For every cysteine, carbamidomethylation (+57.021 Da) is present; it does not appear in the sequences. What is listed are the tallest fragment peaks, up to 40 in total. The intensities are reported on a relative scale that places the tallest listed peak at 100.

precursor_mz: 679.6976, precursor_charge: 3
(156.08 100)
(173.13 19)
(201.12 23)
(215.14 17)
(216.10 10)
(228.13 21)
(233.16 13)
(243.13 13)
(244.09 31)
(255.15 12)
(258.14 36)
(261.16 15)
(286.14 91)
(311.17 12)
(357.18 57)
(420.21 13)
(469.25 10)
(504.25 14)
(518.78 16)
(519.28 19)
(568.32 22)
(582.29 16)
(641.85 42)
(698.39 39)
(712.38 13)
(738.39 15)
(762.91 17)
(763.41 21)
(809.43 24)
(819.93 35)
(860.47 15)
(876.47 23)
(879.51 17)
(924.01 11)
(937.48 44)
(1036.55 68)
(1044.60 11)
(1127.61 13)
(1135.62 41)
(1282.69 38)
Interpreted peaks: y1 +H 156.08, y2 +V 255.15, y5 +PET 582.29, y6 +R 738.39, y7 +A 809.43, y8 +Q 937.48, y8^2 469.25, y9 +V 1036.55, y9^2 518.78, y10 +V 1135.62, y10^2 568.32, y11 +F 1282.69, y11^2 641.85, y12^2 +L 698.39, y13^2 +E 762.91, y14^2 +N 819.93, y15^2 +L 876.47, b3 +DGI 286.14, y16-H2O^2 924.01, a3 258.14, TV-CO internal 173.13, TV internal 201.12, EL-CO internal 215.14, NE-CO internal 216.10, LN internal 228.13, LF-CO internal 233.16, EL internal 243.13, NE internal 244.09, LF internal 261.16, LNE internal 357.18, NELF internal 504.25, y9^2 iso1 519.28, y13^2 iso1 763.41
Top hit: DGILNELFVVQARPETVH
Reliability: secure, 99%
Modified residues: none | Molecular formula: C91H145N25O28 | Precursor mass error: +0.9 ppm | Intensity explained: 91% | Backbone bonds with an ion: 13 of 17 | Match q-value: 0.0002 | Source protein: Phosphoenolpyruvate synthase (ppsA, O67899) | Peptide ends: one end was not made by the enzyme

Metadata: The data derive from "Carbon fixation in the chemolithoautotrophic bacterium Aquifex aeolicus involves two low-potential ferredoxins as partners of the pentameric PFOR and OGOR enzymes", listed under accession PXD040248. The sample under study is from Aquifex aeolicus. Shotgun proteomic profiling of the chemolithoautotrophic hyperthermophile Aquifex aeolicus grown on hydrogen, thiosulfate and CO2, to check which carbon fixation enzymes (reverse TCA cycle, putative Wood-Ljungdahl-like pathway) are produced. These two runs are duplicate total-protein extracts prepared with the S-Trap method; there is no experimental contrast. Recorded for this sample: strain: VF5; material: cells; medium: SME mineral medium with thiosulfate under H2/CO2; time: late exponential phase; extract: total protein extract (5% SDS), S-Trap digestion. Protease for the digest: trypsin. Data were collected with HCD fragmentation on Q Exactive.